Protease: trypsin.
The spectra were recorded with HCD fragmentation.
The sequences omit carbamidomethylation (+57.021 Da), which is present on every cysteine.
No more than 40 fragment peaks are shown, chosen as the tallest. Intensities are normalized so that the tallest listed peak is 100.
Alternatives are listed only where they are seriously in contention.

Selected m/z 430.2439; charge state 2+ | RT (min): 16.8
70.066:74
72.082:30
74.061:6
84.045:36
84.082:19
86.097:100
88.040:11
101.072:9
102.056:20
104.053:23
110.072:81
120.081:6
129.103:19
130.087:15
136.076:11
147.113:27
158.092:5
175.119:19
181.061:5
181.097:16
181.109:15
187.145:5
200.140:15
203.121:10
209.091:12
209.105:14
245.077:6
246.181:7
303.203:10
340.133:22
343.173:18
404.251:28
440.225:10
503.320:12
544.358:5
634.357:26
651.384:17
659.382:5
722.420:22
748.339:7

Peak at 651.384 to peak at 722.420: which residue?
The peaks are 71.036 apart, matching alanine (A) with residue mass 71.037.

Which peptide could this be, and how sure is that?
1. HASYLLR, probability 95%

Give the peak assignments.
| m/z | ion |
|---|---|
| 86.097 | L/I immonium |
| 110.072 | H immonium |
| 136.076 | Y immonium |
| 158.092 | y1-17 |
| 175.119 | y1 |
| 181.109 | a2 |
| 209.105 | b2 |
| 634.357 | y5-17 |
| 651.384 | y5 |
| 722.420 | y6 |

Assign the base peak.
The peak at m/z 86.097 comes from L/I immonium, that is, the immonium ion of leucine or isoleucine.

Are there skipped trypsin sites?
No missed sites.

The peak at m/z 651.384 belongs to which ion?
That's y5 at m/z 651.384, in other words the last 5 residues (SYLLR), charge 1+.